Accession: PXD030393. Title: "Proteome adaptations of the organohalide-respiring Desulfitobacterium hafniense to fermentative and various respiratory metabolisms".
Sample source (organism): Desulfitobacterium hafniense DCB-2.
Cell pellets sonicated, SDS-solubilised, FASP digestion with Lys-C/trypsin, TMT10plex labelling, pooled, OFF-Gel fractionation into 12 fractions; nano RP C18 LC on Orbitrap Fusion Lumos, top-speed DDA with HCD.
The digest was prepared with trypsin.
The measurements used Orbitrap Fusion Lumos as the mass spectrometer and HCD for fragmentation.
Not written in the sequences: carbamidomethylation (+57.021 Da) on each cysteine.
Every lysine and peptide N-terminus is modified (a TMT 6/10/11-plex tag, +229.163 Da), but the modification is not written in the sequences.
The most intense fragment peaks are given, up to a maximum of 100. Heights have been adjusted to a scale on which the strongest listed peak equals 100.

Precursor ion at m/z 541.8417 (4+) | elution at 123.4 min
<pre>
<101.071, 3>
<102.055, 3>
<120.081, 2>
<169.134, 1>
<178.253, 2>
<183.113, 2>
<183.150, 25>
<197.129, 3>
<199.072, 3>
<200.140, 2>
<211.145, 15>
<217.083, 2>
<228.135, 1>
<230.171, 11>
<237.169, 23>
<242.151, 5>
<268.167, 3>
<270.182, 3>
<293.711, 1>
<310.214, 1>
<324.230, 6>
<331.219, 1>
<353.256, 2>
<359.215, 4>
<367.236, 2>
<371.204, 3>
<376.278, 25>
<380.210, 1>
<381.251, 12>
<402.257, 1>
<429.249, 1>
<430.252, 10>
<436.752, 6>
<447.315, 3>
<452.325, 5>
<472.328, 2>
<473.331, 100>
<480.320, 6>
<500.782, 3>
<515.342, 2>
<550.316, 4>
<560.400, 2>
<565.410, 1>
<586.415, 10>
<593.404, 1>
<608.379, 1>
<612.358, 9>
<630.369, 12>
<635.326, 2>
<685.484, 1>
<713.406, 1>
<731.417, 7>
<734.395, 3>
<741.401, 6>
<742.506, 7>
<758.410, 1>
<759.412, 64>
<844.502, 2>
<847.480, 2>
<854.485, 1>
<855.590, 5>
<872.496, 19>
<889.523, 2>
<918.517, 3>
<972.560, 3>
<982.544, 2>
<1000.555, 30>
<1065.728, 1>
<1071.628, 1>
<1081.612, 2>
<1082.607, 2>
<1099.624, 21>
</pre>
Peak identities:
101.071,imm(Q)
102.055,imm(E)
169.134,int. VP-CO
183.150,int. PI-CO
197.129,int. VP
199.072,int. SE-H2O
200.140,int. QV-CO
211.145,int. PI
217.083,int. SE
228.135,int. QV
230.171,tag ion
237.169,y2++
242.151,int. IQ
270.182,int. LGV
293.711,y3++
310.214,int. VPI
324.230,int. PIL
331.219,a1
359.215,b1
367.236,int. GVLP
376.278,y1
381.251,int. PILG
402.257,a2
430.252,b2
473.331,y2
480.320,int. PILGV
515.342,a3
586.415,y3
593.404,int. PILGVL
612.358,b4-H2O
630.369,b4
685.484,y4
731.417,a5
741.401,b5-H2O
742.506,y5
759.412,b5
844.502,a6
854.485,b6-H2O
855.590,y6
872.496,b6
972.560,a7
982.544,b7-H2O
1000.555,b7
1065.728,y8
1071.628,a8
1081.612,b8-H2O
1082.607,b8-NH3
1099.624,b8
ID: EALSEIQVPILGVLPK
P(correct): 0.99
Mods: only the fixed ones
Molecular formula: C95[13C]8H176N20[15N]2O27
Calculated monoisotopic mass: 2163.3284 Da
Mass error: +4.3 ppm
Matched intensity: 89%
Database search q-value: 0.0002
Source protein: Cobyrinate a,c-diamide synthase (cbiA, Q24Q43)
Location: 169-184
Taxon: Desulfitobacterium hafniense
Measured neutral mass: 2163.338 Da
Order not shown by the fragments: L3-S4, P9-I10